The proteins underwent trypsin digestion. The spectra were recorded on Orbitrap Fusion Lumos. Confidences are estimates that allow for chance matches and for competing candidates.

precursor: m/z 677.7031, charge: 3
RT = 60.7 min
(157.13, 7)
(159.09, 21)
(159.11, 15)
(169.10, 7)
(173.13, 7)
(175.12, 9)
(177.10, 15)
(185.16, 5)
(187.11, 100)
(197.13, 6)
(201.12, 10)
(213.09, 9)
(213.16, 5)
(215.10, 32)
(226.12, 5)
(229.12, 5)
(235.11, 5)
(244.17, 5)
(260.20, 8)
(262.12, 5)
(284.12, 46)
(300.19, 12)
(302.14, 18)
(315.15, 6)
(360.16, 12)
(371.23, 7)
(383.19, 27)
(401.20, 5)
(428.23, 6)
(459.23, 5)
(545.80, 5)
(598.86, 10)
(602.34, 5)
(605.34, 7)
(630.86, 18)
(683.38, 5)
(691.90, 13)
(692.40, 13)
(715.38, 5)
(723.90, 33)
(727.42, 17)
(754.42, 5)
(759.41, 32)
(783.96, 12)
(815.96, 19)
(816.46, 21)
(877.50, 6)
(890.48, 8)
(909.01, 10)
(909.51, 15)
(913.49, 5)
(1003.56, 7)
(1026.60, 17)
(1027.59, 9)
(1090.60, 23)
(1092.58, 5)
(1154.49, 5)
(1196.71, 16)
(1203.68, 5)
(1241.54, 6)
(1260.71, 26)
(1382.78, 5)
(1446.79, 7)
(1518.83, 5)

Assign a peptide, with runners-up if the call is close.
DVSVIAWGLSLERPTM(ox)IK, probability 99%

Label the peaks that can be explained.
immonium W: 159.09
int(LS-CO): 173.13
int(VI-CO): 185.16
a2: 187.11
int(LS): 201.12
int(VI): 213.16
b2: 215.10
y2: 260.20
b3-H2O: 284.12
int(SVI): 300.19
b3: 302.14
int(AWG): 315.15
int(SVIA): 371.23
b4-H2O: 383.19
b4: 401.20
int(IAWG): 428.23
int(PTM(ox)I): 459.23
y9++: 545.80
y11-CH4SO++: 598.86
y10++: 602.34
y5: 605.34
y11++: 630.86
y12-CH4SO++: 691.90
y12-CH4SO++ isotope: 692.40
y12-NH3++: 715.38
y12++: 723.90
y13-CH4SO++: 727.42
y13++: 759.41
y14-CH4SO++: 783.96
y14++: 815.96
y14++ isotope: 816.46
y7: 890.48
y16++: 909.01
y16++ isotope: 909.51
y8: 1003.56
y9-CH4SO: 1026.60
y9: 1090.60
y11-CH4SO: 1196.71
y10: 1203.68
y11: 1260.71
y12-CH4SO: 1382.78
y12: 1446.79

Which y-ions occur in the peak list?
y2, y5, y7, y8, y9, y10, y11, y12, y13, y14 and y16.

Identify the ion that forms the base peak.
The ion a2 gives the peak at m/z 187.11; it corresponds to the first 2 residues (DV), charge 1+, minus CO.